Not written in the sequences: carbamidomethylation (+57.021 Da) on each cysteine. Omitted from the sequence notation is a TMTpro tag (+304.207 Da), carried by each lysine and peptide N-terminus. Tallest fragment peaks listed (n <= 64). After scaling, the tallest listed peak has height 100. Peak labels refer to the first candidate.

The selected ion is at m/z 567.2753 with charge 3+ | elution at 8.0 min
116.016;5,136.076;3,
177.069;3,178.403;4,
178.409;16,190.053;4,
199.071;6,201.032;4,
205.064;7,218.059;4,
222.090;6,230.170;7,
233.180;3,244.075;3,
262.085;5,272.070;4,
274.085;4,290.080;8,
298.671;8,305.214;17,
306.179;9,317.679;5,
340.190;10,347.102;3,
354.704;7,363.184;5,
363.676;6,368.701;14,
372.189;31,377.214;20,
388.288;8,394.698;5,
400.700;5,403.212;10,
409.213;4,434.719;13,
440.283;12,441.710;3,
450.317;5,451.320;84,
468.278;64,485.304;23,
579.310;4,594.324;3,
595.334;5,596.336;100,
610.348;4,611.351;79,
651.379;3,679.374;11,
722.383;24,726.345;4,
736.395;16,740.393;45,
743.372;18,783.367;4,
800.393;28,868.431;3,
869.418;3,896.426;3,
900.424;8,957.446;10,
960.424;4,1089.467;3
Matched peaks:
451.320  y1
611.351  y2
306.179  y2^2
740.393  y3
900.424  y4
957.446  y5
468.278  b1
596.336  b2
743.372  b3
800.393  b4
960.424  b5
1089.467  b6
594.324  y2-NH3
722.383  y3-H2O
441.710  y4-H2O^2
579.310  b2-NH3
679.374  b3-CH4SO
726.345  b3-NH3
736.395  b4-CH4SO
783.367  b4-NH3
896.426  b5-CH4SO
440.283  a1
177.069  int. M[Oxidation]G-CO
205.064  int. M[Oxidation]G
218.059  int. GC
262.085  int. CE-CO
272.070  int. CE-H2O
290.080  int. CE
347.102  int. GCE
136.076  imm(Y)
305.214  whole tag
Peptide matches:
* YQM[Oxidation]GCECK, secure, 99%
Cleavages seen: 7 of 7; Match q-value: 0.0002; Source protein: Metalloproteinase inhibitor 2 (TIMP2, P16035); Neutral mass: 1698.804 Da; Residues whose order the peaks leave open: none

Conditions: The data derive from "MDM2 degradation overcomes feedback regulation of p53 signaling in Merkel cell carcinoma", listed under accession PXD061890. Organism: Homo sapiens. Proteins were cut into peptides with trypsin. Acquisition details: instrument Orbitrap Fusion Lumos, fragmentation HCD.